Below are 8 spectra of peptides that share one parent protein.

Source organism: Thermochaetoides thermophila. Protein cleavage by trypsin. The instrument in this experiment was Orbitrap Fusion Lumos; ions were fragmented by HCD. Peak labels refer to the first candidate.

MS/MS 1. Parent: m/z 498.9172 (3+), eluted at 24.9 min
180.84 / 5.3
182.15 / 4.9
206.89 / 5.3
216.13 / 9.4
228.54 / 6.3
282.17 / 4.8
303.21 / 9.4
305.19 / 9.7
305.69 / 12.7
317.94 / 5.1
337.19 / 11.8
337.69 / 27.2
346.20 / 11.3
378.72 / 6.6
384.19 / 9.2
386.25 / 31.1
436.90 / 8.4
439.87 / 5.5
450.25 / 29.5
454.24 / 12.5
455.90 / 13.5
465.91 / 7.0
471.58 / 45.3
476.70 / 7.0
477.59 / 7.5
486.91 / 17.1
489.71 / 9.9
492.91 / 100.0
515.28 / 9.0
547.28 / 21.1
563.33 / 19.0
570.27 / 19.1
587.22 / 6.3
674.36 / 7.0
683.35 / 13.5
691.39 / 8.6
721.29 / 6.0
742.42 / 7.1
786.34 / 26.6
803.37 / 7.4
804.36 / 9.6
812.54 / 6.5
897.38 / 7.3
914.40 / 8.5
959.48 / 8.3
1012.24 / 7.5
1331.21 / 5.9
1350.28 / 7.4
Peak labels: 216.13 [int(SK)], 282.17 [y4^2], 303.21 [y2], 337.69 [y5-NH3^2], 346.20 [y5^2], 384.19 [b4-H2O], 386.25 [y3-CH4SO], 436.90 [y10^3], 450.25 [y3], 454.24 [y7^2], 455.90 [y11^3], 477.59 [precursor-CH4SO^3], 492.91 [precursor-H2O^3], 515.28 [y8-CH4SO^2], 547.28 [y8^2], 563.33 [y4], 570.27 [b5-H2O], 674.36 [y5-NH3], 683.35 [y11^2], 691.39 [y5], 742.42 [y6-CH4SO], 786.34 [b7-H2O], 914.40 [b8-H2O]
Candidate: EGSKWTDQIM(+15.99)KR
Conf.: confident, 99%

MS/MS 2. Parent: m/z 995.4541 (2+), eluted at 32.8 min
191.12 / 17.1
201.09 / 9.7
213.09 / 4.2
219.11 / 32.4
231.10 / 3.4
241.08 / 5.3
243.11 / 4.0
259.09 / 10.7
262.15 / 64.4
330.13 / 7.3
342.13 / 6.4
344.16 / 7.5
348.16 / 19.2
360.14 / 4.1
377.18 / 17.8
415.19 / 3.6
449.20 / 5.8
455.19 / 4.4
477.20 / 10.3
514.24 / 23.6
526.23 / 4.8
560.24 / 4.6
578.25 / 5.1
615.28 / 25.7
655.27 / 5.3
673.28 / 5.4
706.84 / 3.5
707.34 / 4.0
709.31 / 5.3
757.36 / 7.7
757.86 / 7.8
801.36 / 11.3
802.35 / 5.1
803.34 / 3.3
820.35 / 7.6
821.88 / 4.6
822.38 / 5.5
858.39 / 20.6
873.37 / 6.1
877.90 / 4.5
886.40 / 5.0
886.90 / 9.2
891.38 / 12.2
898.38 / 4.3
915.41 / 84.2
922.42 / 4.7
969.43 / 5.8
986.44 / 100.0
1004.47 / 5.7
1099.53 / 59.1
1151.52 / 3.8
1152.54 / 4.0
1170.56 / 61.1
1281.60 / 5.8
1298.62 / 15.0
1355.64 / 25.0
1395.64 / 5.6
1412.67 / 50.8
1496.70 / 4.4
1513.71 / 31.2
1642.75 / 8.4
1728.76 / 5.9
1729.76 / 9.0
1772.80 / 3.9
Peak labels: 191.12 [a2], 201.09 [int(AE)], 213.09 [int(ET-H2O)], 219.11 [b2], 231.10 [int(ET)], 241.08 [int(EE-H2O)], 243.11 [int(GGQ)], 259.09 [int(EE)], 262.15 [y2], 330.13 [int(AEE)], 342.13 [int(EET-H2O)], 344.16 [int(TGGQ)], 348.16 [b3], 360.14 [int(EET)], 377.18 [y3], 449.20 [a4], 477.20 [b4], 514.24 [y4], 560.24 [b5-H2O], 578.25 [b5], 615.28 [y5], 706.84 [y14^2], 707.34 [y14^2 13C], 757.36 [y15^2], 757.86 [y15^2 13C], 801.36 [y6], 820.35 [b8], 821.88 [y16^2], 822.38 [y16^2 13C], 858.39 [y7], 873.37 [b9-H2O], 877.90 [y17-NH3^2], 886.40 [y17^2], 886.90 [y17^2 13C], 891.38 [b9], 898.38 [y8-NH3], 915.41 [y8], 969.43 [y9-NH3], 986.44 [y9], 1004.47 [b10], 1099.53 [y10], 1170.56 [y11], 1281.60 [y12-NH3], 1298.62 [y12], 1355.64 [y13], 1395.64 [y14-NH3], 1412.67 [y14], 1496.70 [y15-NH3], 1513.71 [y15], 1642.75 [y16], 1728.76 [b17], 1729.76 [b17 13C]
Candidate: FAEETGGQALAGGWTHDSR
Conf.: confident, 99%

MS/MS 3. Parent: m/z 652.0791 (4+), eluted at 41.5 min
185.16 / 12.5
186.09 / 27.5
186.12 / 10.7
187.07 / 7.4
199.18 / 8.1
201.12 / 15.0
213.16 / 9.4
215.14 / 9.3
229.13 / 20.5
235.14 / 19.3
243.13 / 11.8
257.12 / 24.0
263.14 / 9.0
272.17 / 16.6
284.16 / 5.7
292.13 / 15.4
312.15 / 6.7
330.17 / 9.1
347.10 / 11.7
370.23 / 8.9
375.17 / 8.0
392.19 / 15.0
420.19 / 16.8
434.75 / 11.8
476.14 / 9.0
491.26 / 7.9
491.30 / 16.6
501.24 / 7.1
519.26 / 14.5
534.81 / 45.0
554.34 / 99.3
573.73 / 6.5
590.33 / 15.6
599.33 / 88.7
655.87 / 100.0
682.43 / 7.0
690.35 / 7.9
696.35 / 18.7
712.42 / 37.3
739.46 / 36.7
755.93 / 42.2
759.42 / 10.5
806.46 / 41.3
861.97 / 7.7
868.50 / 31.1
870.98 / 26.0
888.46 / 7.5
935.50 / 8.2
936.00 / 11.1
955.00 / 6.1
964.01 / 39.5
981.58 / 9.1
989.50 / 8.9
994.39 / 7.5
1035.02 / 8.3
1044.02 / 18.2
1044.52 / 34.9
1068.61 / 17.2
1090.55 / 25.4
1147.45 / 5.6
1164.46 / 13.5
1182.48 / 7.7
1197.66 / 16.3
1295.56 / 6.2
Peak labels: 186.09 [b3], 186.12 [int(GK)], 187.07 [int(GE)], 201.12 [int(SL)], 215.14 [int(IE-CO)], 229.13 [a4], 235.14 [int(YV-CO)], 243.13 [int(IE)], 257.12 [b4], 263.14 [int(YV)], 272.17 [y2], 292.13 [int(GAY)], 312.15 [int(IES-H2O)], 330.17 [int(IES)], 347.10 [int(C(+57.02)GE)], 370.23 [y7^2], 392.19 [a5], 420.19 [b5], 434.75 [y8^2], 476.14 [int(C(+57.02)GEE)], 491.26 [a6], 491.30 [y9^2], 501.24 [b6-H2O], 519.26 [b6], 534.81 [y10^2], 554.34 [y5], 590.33 [y11-H2O^2], 599.33 [y11^2], 655.87 [y12^2], 682.43 [y6], 696.35 [y19^3], 712.42 [y13^2], 739.46 [y7], 755.93 [y14^2], 806.46 [y15^2], 861.97 [y16-H2O^2], 868.50 [y8], 870.98 [y16^2], 935.50 [y17^2], 936.00 [y17^2 13C], 955.00 [y18-H2O^2], 964.01 [y18^2], 981.58 [y9], 994.39 [b10], 1035.02 [y19-H2O^2], 1044.02 [y19^2], 1044.52 [y19^2 13C], 1068.61 [y10], 1164.46 [b12-H2O], 1182.48 [b12], 1197.66 [y11], 1295.56 [b13]
Candidate: GAGAYVC(+57.02)GEETSLIESLEGKPGKPR
Conf.: confident, 99%

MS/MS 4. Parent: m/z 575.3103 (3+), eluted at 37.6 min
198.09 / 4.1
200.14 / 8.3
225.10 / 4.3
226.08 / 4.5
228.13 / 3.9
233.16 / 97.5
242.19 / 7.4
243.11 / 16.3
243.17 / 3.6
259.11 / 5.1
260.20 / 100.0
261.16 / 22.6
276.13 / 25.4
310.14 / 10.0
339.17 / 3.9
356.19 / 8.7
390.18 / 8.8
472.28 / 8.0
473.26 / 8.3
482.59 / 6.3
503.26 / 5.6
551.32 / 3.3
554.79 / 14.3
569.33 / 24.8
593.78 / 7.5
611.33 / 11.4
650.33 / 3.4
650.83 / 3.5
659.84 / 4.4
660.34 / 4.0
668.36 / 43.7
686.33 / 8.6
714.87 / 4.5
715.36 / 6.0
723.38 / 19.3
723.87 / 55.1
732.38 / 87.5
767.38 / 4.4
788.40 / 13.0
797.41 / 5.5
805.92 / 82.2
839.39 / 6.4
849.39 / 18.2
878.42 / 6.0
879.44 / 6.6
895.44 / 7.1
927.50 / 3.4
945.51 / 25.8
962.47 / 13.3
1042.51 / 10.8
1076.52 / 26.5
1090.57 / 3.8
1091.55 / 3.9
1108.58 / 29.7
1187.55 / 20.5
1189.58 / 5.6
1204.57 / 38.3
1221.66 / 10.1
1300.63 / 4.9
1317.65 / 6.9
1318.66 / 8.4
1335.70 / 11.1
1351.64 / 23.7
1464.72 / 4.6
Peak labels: 200.14 [int(NL-CO)], 228.13 [int(NL)], 233.16 [a2], 242.19 [y2-H2O], 243.11 [int(QN)], 243.17 [y2-NH3], 260.20 [y2], 261.16 [b2], 276.13 [int(FQ)], 310.14 [int(PPD)], 356.19 [int(QNL)], 390.18 [int(FQN)], 472.28 [y4], 473.26 [y8^2], 503.26 [b4], 551.32 [y5-H2O], 554.79 [y9^2], 569.33 [y5], 611.33 [y10^2], 659.84 [y11-NH3^2], 668.36 [y11^2], 715.36 [y6-NH3], 723.38 [y12-H2O^2], 732.38 [y6], 797.41 [y13-NH3^2], 805.92 [y13^2], 927.50 [y8-H2O], 945.51 [y8], 1090.57 [y9-H2O], 1091.55 [y9-NH3], 1108.58 [y9], 1221.66 [y10], 1335.70 [y11], 1464.72 [b12]
Candidate: IFQNLYGRYPPDLK
Conf.: confident, 99%

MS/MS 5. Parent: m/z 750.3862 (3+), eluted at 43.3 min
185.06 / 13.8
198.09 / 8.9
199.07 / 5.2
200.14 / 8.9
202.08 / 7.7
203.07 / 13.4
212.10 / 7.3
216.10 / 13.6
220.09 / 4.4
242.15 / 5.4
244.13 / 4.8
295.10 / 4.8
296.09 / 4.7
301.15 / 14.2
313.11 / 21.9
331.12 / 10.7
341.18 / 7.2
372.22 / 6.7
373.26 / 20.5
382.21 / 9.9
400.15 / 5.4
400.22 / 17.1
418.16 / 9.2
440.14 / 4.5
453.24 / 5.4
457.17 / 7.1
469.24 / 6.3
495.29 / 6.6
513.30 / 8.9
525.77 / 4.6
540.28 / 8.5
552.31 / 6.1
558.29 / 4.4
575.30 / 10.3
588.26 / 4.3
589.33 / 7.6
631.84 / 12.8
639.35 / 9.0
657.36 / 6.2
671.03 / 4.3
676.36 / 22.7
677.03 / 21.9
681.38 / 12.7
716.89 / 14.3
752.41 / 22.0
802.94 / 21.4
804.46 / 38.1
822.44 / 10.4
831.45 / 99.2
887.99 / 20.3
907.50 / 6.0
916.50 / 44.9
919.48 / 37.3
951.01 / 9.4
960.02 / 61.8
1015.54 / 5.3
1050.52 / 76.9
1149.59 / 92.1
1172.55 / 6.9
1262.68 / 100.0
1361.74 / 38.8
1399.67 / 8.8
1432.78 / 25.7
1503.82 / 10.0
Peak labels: 185.06 [b2-H2O], 198.09 [int(SQ-H2O)], 203.07 [b2], 216.10 [int(SQ)], 242.15 [int(AAV)], 244.13 [int(DK)], 301.15 [int(GTAA)], 313.11 [b3-H2O], 331.12 [b3], 373.26 [y3], 400.15 [b4-H2O], 418.16 [b4], 457.17 [b5-H2O], 525.77 [y9^2], 575.30 [y10^2], 588.26 [b6], 589.33 [y5], 631.84 [y11^2], 676.36 [y6], 681.38 [y12^2], 716.89 [y13^2], 752.41 [y14^2], 802.94 [y15^2], 804.46 [y7], 822.44 [y16-H2O^2], 831.45 [y16^2], 887.99 [y17^2], 907.50 [y18-H2O^2], 916.50 [y18^2], 919.48 [y8], 951.01 [y19-H2O^2], 960.02 [y19^2], 1015.54 [y20-NH3^2], 1050.52 [y9], 1149.59 [y10], 1262.68 [y11], 1361.74 [y12], 1432.78 [y13], 1503.82 [y14]
Candidate: DSQSGLGTAAVIVMDKSTDVVR
Conf.: confident, 99%

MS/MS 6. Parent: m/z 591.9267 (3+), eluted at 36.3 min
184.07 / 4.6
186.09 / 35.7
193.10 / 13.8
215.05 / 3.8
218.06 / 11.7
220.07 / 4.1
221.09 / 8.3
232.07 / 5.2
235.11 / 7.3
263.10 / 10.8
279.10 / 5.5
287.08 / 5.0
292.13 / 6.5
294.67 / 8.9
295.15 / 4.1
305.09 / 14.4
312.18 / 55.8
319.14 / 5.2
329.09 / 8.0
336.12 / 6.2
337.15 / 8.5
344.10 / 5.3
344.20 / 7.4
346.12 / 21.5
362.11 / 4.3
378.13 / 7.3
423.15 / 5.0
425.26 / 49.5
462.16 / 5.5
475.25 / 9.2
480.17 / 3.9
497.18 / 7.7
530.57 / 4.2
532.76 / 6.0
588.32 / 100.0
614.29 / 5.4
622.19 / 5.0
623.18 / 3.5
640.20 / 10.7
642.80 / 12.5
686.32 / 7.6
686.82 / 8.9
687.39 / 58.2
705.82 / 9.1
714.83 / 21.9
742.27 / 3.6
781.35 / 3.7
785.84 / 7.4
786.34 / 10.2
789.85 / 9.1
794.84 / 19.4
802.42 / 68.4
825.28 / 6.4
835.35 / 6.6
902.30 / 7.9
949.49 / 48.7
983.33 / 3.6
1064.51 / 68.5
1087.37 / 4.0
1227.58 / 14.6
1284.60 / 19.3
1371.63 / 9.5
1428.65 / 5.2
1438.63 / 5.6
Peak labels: 186.09 [b2], 193.10 [int(GY-CO)], 218.06 [int(C(+57.02)G)], 221.09 [int(GY)], 232.07 [int(AC(+57.02))], 235.11 [int(DF-CO)], 263.10 [int(DF)], 279.10 [int(YD)], 287.08 [int(C(+57.02)GS-H2O)], 294.67 [y4^2], 295.15 [y2-NH3], 305.09 [int(C(+57.02)GS)], 312.18 [y2], 329.09 [b3-NH3], 336.12 [int(GYD)], 344.20 [y5^2], 346.12 [b3], 362.11 [int(C(+57.02)GSG)], 378.13 [int(DFD)], 423.15 [int(SGYD)], 425.26 [y3], 475.25 [y7^2], 532.76 [y8^2], 588.32 [y4], 614.29 [y9^2], 642.80 [y10^2], 686.32 [y11^2], 686.82 [y11^2 13C], 687.39 [y5], 705.82 [y12-H2O^2], 714.83 [y12^2], 785.84 [y13-H2O^2], 786.34 [y13-NH3^2], 794.84 [y13^2], 802.42 [y6], 825.28 [b8], 949.49 [y7], 1064.51 [y8], 1087.37 [b10], 1227.58 [y9], 1284.60 [y10], 1371.63 [y11], 1428.65 [y12]
Candidate: NAC(+57.02)GSGYDFDVYIHR
Conf.: confident, 99%

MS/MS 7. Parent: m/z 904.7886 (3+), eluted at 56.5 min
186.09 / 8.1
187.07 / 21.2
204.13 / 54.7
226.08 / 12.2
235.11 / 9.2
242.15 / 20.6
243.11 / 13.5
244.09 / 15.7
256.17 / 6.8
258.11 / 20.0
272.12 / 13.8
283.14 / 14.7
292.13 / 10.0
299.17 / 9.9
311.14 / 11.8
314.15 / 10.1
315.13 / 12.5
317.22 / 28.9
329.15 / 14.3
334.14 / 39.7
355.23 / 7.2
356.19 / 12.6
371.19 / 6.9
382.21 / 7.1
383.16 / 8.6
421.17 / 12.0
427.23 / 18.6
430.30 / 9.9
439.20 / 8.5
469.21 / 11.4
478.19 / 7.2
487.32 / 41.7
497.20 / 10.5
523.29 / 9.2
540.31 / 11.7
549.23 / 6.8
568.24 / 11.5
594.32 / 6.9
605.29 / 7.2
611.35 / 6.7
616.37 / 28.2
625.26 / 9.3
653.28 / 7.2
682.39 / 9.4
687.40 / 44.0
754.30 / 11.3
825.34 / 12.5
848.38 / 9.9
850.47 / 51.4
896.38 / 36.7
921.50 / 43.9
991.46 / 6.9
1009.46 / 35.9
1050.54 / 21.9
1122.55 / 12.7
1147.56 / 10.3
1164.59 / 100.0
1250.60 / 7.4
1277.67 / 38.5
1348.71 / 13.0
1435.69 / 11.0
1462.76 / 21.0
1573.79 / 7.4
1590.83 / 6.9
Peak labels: 186.09 [int(NA)], 187.07 [b2], 204.13 [y2], 226.08 [int(NE-H2O)], 235.11 [int(AY)], 242.15 [int(LQ)], 243.11 [int(QN)], 244.09 [int(NE)], 256.17 [int(AAI)], 258.11 [int(QE)], 272.12 [int(EAA)], 283.14 [int(FY-CO)], 292.13 [int(YQ)], 299.17 [int(NAI)], 311.14 [int(FY)], 314.15 [int(QNA)], 315.13 [int(NEA)], 317.22 [y3], 329.15 [int(QEA)], 334.14 [b3], 355.23 [int(ILQ)], 356.19 [int(LQN)], 371.19 [int(AEGL)], 421.17 [int(YQE)], 427.23 [int(LQNA)], 430.30 [y4], 439.20 [int(FYQ)], 469.21 [a4], 478.19 [int(NEAY)], 487.32 [y5], 497.20 [b4], 568.24 [int(EFYQ)], 616.37 [y6], 625.26 [b5], 687.40 [y7], 754.30 [b6], 825.34 [b7], 850.47 [y8], 896.38 [b8], 921.50 [y9], 991.46 [b9-H2O], 1009.46 [b9], 1050.54 [y10], 1122.55 [b10], 1147.56 [y11-NH3], 1164.59 [y11], 1250.60 [b11], 1277.67 [y12], 1348.71 [y13], 1435.69 [b13], 1462.76 [y14], 1573.79 [y15-NH3]
Candidate: GEFYQEAAILQNAINEAYAEGLIGK
Conf.: confident, 99%

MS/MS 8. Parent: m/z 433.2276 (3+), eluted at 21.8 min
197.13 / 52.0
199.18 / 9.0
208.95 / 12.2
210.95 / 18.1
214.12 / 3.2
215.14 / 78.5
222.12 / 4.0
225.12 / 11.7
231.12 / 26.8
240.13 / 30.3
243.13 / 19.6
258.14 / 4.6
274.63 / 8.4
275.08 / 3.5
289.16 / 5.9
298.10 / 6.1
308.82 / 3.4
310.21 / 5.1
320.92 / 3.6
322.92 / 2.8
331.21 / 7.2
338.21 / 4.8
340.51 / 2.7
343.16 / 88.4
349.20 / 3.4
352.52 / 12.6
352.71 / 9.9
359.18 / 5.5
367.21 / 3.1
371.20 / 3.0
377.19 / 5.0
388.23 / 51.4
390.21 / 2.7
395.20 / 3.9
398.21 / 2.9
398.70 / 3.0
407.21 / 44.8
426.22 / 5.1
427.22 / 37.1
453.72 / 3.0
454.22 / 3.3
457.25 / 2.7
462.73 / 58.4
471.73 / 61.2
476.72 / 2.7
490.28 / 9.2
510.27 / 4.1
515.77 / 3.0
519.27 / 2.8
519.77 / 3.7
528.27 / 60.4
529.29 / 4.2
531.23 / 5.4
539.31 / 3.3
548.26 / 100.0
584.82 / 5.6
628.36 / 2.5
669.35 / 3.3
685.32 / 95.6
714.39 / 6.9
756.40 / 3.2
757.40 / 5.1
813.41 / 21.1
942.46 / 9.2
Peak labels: 215.14 [a2], 225.12 [b2-H2O], 240.13 [int(EK-H2O)], 243.13 [b2], 258.14 [int(EK)], 274.63 [y5^2], 275.08 [int(C(+57.02)GG)], 298.10 [int(HC(+57.02))], 331.21 [y3], 338.21 [b3-H2O], 343.16 [y6^2], 352.52 [y9^3], 371.20 [y4-NH3], 377.19 [int(EKH-H2O)], 388.23 [y4], 390.21 [y10^3], 395.20 [int(EKH)], 398.70 [y7-NH3^2], 407.21 [y7^2], 427.22 [precursor-H2O^3], 462.73 [y8-H2O^2], 471.73 [y8^2], 519.27 [y9-H2O^2], 519.77 [y9-NH3^2], 528.27 [y9^2], 531.23 [y5-NH3], 548.26 [y5], 584.82 [y10^2], 685.32 [y6], 813.41 [y7], 942.46 [y8]
Candidate: ELIEKHC(+57.02)GGVR
Conf.: confident, 99%

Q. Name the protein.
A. NADH dehydrogenase [ubiquinone] flavoprotein 1, mitochondrial (CTHT_0040970, G0SA46, Chaetomium thermophilum).

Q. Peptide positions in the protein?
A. IFQNLYGRYPPDLK (64-77), GEFYQEAAILQNAINEAYAEGLIGK (186-210), NACGSGYDFDVYIHR (211-225), GAGAYVCGEETSLIESLEGKPGKPR (226-250), ELIEKHCGGVR (324-334), DSQSGLGTAAVIVMDKSTDVVR (370-391), EGSKWTDQIMKR (413-424), FAEETGGQALAGGWTHDSR (479-497).

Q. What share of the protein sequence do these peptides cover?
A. 143 of 507 residues (28%).